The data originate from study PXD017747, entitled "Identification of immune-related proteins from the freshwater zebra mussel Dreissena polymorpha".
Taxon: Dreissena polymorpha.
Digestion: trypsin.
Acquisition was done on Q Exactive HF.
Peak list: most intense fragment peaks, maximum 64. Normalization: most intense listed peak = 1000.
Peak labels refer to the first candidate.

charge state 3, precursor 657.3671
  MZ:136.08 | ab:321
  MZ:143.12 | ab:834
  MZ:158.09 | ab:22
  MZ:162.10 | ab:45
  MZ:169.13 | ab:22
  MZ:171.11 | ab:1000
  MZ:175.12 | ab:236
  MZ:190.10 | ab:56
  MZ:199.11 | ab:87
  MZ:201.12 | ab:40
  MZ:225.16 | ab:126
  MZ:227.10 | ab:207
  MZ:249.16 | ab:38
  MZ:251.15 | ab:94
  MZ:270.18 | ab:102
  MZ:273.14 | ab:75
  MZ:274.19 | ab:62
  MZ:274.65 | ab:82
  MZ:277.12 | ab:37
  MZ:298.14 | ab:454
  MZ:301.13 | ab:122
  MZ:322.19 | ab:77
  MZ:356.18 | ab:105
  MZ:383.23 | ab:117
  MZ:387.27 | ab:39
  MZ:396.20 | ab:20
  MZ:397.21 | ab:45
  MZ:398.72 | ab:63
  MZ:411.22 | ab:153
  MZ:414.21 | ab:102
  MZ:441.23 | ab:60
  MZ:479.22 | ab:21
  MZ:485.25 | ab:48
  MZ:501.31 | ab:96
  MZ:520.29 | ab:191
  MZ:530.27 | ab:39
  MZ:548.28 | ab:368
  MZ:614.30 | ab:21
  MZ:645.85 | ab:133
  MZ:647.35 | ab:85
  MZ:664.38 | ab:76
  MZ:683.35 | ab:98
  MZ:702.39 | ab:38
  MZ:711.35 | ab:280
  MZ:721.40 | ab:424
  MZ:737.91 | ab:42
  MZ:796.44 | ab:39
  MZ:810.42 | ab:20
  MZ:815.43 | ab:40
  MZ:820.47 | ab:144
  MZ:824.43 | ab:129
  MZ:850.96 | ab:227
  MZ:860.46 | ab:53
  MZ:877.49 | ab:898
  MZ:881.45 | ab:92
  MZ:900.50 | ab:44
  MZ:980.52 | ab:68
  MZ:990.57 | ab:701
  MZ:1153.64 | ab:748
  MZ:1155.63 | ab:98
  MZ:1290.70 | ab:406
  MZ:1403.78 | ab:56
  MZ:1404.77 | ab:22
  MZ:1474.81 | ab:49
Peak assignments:
175.12 → y1
274.19 → y2
387.27 → y3
501.31 → y4
664.38 → y5
721.40 → y6
820.47 → y7
877.49 → y8
990.57 → y9
1153.64 → y10
1290.70 → y11
645.85 → y11++
1403.78 → y12
702.39 → y12++
1474.81 → y13
737.91 → y13++
850.96 → y15++
900.50 → y16++
171.11 → b2
270.18 → b3
980.52 → b9
158.09 → y1-NH3
647.35 → y5-NH3
860.46 → y8-NH3
143.12 → a2
199.11 → int(PE-CO)
227.10 → int(PE)
251.15 → int(LH)
273.14 → int(HY-CO)
298.14 → int(PEA)
301.13 → int(HY)
322.19 → int(ALH)
397.21 → int(VPEA)
411.22 → int(PEAL)
414.21 → int(LHY)
485.25 → int(ALHY)
548.28 → int(PEALH)
711.35 → int(PEALHY)
136.08 → immonium Y
Best candidate: AVVPEALHYIGVGYNIVR, probability 99%
Formula: C92H144N24O24 | Calculated monoisotopic mass: 1969.0785 Da | Taxon: Dreissena polymorpha | Specificity: one end was not made by the enzyme